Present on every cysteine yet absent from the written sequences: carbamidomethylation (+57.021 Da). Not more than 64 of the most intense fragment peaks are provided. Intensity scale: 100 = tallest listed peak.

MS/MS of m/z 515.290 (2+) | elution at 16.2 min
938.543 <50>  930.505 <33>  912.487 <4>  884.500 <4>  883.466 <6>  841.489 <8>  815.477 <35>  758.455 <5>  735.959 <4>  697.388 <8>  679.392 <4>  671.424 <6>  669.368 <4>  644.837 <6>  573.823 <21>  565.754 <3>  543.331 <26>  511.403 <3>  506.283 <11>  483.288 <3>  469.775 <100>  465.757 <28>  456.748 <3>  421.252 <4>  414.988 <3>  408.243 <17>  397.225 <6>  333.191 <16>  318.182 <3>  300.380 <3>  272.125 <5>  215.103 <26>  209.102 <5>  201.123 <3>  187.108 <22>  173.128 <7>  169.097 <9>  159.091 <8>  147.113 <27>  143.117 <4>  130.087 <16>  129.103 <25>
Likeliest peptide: VDGSKPIWK - 0.99
PTMs: none; Elemental formula: C48H76N12O13; Matched intensity: 57%; Bonds covered: 7 of 8; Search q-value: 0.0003; Species: Homo sapiens; Neutral mass: 1028.565 Da; Stretches of unproven order: P6-I7
Assigned peaks:
| m/z | ion |
|---|---|
| 815.477 | y7 |
| 930.505 | y8 |
| 465.757 | y8^2 |
| 147.113 | y1 |
| 215.103 | b2 |
| 543.331 | y4 |
| 129.103 | y1-18 |
| 187.108 | a2 |
| 408.243 | y7^2 |
| 130.087 | y1-17 |
| 333.191 | y2 |
| 506.283 | precursor-18^2 |
| 159.091 | W immonium |
| 697.388 | b7 |
| 883.466 | b8 |
| 397.225 | internal PIW |
| 671.424 | y5 |
| 272.125 | b3 |
| 758.455 | y6 |
| 912.487 | y8-18 |
| 456.748 | y8-18^2 |

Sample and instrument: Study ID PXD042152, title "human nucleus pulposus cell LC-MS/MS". The biological material was derived from Homo sapiens. Recorded for this sample: material: nucleus pulposus cells; treatment: control IgG pull-down; extract: co-immunoprecipitate, SDS-PAGE in-gel digest. Digest: trypsin. Instrument = Q Exactive; fragmentation = HCD.